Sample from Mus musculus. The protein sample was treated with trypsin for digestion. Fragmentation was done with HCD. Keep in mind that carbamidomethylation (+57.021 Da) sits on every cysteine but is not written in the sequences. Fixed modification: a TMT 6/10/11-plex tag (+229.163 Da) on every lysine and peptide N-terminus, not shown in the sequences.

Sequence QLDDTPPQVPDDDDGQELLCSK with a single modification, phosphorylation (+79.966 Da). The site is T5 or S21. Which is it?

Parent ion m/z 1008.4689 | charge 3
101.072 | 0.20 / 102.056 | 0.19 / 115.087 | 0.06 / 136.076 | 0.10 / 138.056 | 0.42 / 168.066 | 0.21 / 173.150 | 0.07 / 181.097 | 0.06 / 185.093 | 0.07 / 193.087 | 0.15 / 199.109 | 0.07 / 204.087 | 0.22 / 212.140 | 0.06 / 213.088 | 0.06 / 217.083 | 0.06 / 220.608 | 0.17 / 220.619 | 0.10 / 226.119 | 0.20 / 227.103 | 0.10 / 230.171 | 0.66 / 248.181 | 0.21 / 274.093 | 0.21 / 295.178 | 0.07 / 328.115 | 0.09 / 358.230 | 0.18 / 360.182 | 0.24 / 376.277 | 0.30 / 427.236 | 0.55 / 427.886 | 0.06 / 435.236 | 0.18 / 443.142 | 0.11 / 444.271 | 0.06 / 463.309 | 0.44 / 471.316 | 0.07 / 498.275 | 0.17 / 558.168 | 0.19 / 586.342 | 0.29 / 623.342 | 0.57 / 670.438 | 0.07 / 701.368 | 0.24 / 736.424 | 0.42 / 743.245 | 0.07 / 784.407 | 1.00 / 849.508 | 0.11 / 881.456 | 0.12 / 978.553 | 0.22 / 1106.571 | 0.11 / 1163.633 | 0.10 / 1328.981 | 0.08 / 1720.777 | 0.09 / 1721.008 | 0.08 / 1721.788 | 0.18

The modification is located at T5, i.e. QLDDT(ph)PPQVPDDDDGQELLCSK. The fragment evidence, y2 at 463.309, y3 at 623.342 and y4 at 736.424, agrees with T5 but not with S21.

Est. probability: 0.99
Ions assigned:
376.277 → y1
463.309 → y2
623.342 → y3
736.424 → y4
849.508 → y5
978.553 → y6
1163.633 → y8
358.230 → b1
471.316 → b2
586.342 → b3
701.368 → b4
784.407 → b5-98
881.456 → b6-98
1106.571 → b8-98
185.093 → int(PD-28)
213.088 → int(PD)
226.119 → int(PQ)
328.115 → int(PDD)
443.142 → int(PDDD)
558.168 → int(PDDDD)
101.072 → imm Q
102.056 → imm E
230.171 → cleaved tag